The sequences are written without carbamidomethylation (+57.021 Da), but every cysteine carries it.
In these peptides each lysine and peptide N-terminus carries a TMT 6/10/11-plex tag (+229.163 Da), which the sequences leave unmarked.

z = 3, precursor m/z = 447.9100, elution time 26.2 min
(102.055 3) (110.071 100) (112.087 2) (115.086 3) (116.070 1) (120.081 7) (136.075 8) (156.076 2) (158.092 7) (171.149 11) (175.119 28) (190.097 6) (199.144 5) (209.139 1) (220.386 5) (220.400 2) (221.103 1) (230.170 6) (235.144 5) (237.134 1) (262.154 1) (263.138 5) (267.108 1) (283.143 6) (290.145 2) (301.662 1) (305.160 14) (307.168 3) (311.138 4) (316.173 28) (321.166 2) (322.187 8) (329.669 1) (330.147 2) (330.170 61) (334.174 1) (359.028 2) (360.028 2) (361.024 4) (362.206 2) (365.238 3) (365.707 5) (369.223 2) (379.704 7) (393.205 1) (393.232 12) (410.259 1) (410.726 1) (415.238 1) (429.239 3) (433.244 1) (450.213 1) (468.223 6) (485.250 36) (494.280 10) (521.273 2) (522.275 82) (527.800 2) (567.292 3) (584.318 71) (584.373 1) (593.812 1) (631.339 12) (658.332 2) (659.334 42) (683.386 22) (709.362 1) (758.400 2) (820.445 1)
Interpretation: YEHVVYFR, probability 0.99
Theoretical neutral mass: 1340.7080 Da; Error: +0.1 ppm; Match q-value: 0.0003; Species: Oceanidesulfovibrio marinus; Measured neutral mass: 1340.708 Da; Order not fixed by the main ion series: none
Assignments: 110.071 (immonium H); 522.275 (b2+); 584.318 (y4+); 330.170 (b3++); 659.334 (b3+); 485.250 (y3+); 175.119 (y1+); 683.386 (y5+); 305.160 (y2-NH3+); 393.232 (b1+); 631.339 (a3+); 171.149 (int VV-CO); 494.280 (a2+); 136.075 (immonium Y); 322.187 (y2+); 379.704 (b4++); 120.081 (immonium F); 158.092 (y1-NH3+); 230.170 (whole tag); 283.143 (int YF-CO); 468.223 (y3-NH3+); 263.138 (int VY); 235.144 (int VY-CO); 199.144 (int VV); 311.138 (int YF); 365.238 (a1+); 429.239 (b5++); 567.292 (y4-NH3+); 102.055 (immonium E); 758.400 (b4+); 321.166 (b3-H2O++); 362.206 (int VVY); 112.087 (immonium R-NH3); 209.139 (int HV-CO); 410.726 (y6++); 267.108 (int EH); 237.134 (int HV); 820.445 (y6+)

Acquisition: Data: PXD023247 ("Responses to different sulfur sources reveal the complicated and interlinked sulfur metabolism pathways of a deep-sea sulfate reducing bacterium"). The sample derives from Oceanidesulfovibrio marinus. Recorded for this sample: run type: fraction series; strain: CS1; material: cells. Peptides were produced with trypsin as the protease. Peptides were fragmented with HCD and the spectra were recorded on Q Exactive Plus.